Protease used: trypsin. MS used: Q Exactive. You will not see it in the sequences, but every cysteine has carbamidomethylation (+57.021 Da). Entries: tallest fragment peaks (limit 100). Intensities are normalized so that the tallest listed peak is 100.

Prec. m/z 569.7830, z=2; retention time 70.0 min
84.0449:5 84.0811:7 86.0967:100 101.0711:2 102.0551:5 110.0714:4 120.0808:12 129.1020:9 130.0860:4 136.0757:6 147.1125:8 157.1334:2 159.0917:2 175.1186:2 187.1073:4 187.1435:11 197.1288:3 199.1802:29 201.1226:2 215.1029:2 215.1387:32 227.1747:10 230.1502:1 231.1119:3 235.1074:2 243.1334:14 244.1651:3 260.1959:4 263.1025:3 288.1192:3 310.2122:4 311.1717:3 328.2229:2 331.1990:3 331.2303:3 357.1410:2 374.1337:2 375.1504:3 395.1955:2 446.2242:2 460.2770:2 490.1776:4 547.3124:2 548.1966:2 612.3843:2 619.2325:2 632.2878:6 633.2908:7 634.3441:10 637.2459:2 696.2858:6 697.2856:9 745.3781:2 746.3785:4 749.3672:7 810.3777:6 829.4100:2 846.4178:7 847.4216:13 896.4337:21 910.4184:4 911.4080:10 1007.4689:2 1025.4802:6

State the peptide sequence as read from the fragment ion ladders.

The neutral mass calculated from the precursor m/z 569.7830 and charge 2+ is 1137.551 Da.

Here is the y series, read from the C-terminus and starting from water plus a proton (19.018):
y1 147.1125: +128.0947 = K
y2 260.1959: +113.0834 = L/I
y3 331.2303: +71.0344 = A
y4 460.2770: +129.0467 = E
y5 547.3124: +87.0354 = S
y6 634.3441: +87.0317 = S
y7 749.3672: +115.0231 = D
y8 896.4337: +147.0665 = F
y9 1025.4802: +129.0465 = E
Delta (MH+ - last y): 113.08 = L/I

The matched peptide is IEFDSSEAIK, calculated mass 1137.555 Da. These steps cannot tell L from I.

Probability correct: 99%
Fragment annotation: 84.04 (immonium E-H2O); 84.08 (immonium K-NH3); 86.10 (immonium L/I); 102.06 (immonium E); 120.08 (immonium F); 129.10 (y1-H2O); 130.09 (y1-NH3); 147.11 (y1); 215.14 (a2); 235.11 (internal-FD-CO); 243.13 (b2); 260.20 (y2); 263.10 (internal-FD); 288.12 (internal-SEA); 331.23 (y3); 375.15 (internal-SSEA); 460.28 (y4); 547.31 (y5); 634.34 (y6); 749.37 (y7); 896.43 (y8); 1007.47 (y9-H2O); 1025.48 (y9)
Likely co-fragmented peptide: LITLGEDM[+15.9949]TK, 2+, precursor 568.80. Ions: 227.17 (b2); 328.22 (b3); 395.20 (y3); 696.29 (y6); 910.42 (y8)